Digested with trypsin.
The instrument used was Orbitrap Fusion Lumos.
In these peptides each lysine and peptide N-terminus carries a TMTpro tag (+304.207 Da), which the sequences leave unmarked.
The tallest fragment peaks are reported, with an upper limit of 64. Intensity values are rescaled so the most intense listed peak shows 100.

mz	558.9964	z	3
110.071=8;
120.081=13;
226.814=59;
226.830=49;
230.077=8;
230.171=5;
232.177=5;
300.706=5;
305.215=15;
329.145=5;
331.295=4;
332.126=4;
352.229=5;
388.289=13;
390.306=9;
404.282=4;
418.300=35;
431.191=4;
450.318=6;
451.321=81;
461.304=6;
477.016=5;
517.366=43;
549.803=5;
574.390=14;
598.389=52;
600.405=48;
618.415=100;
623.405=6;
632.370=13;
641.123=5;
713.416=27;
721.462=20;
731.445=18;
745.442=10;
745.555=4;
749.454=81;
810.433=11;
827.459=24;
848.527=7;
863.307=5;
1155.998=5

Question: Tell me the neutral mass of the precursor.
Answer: 1673.967 Da, where the mass equals 3 times (m/z − 1.00728).

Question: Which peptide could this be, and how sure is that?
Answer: LVTMVNDFK [almost certain, 99%]

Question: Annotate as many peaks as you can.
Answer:
ion	m/z
imm F	120.081
internal-ND	230.077
whole tag	305.215
internal-VND	329.145
a1+	390.306
b1+	418.300
y1+	451.321
b2+	517.366
y2+	598.389
b3-H2O+	600.405
b3+	618.415
y3+	713.416
a4+	721.462
b4-H2O+	731.445
b4+	749.454
y4-NH3+	810.433
y4+	827.459
b5+	848.527

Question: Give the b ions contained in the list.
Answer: b1, b2, b3, b4 and b5.

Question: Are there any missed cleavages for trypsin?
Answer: The peptide contains none.

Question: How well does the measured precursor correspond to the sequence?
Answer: The calculated m/z comes out at 558.9963, for an error of +0.1 ppm.

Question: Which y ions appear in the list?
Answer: y1, y2, y3 and y4.